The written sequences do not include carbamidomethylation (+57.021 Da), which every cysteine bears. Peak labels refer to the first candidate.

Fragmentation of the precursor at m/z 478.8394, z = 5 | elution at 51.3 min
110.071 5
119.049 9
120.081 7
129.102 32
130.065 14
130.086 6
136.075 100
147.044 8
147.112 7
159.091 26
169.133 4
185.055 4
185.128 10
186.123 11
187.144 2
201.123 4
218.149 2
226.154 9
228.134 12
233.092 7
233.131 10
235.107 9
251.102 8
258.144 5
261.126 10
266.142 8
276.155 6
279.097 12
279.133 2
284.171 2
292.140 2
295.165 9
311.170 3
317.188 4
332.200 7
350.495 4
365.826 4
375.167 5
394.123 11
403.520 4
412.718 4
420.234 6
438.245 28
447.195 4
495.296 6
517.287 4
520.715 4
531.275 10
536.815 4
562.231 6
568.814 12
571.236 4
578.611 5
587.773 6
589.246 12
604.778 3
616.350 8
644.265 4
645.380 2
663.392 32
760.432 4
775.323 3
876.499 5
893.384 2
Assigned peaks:
147.112: y(1) +K
284.171: y(2) +H
438.245: y(4) +PG
663.392: y(6) +PK
332.200: y(6)^2
876.499: y(8) +NV
495.296: y(9)^2 +L
568.814: y(10)^2 +M(+15.99)
279.097: b(2) +YD
394.123: b(3) +D
893.384: b(7)
447.195: b(7)^2
520.715: b(8)^2 +M(+15.99)
571.236: b(9)^2 +T
129.102: y(1)-H2O
130.086: y(1)-NH3
420.234: y(4)-H2O
536.815: y(10)-CH4SO^2
562.231: b(9)-H2O^2
251.102: a(2)
226.154: internal PK
228.134: internal LN
233.131: internal LM(+15.99)-CO
258.144: internal KE
261.126: internal LM(+15.99)
292.140: internal PGH
311.170: internal NVP
375.167: internal M(+15.99)LN
517.287: internal PKPGH
110.071: immonium H
136.075: immonium Y
Candidate: YDDLKEEM(+15.99)TLM(+15.99)LNVPKPGHK (very high, 99%)
Modifications: oxidation on M8 and oxidation on M11
Elemental formula: C104H168N26O34S2
Precursor mass error: -2.2 ppm
Explained intensity: 62%
Backbone bonds with an ion: 12 of 19
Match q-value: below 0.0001
Protein: Unconventional myosin-Va (Myo5a, Q99104)
Residues: 1092-1111
Taxon: Mus musculus
Neutral mass: 2389.161 Da
Order not fixed by the main ion series: Y1-D2, L4-E7, N13-V14, P15-K16, P17-G18

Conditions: The analysed material came from Mus musculus. Experimental condition: material: brain lysate; extract: RNA pulldown eluate (biotin elution). Proteins were proteolysed with trypsin. Measured on Q Exactive HF.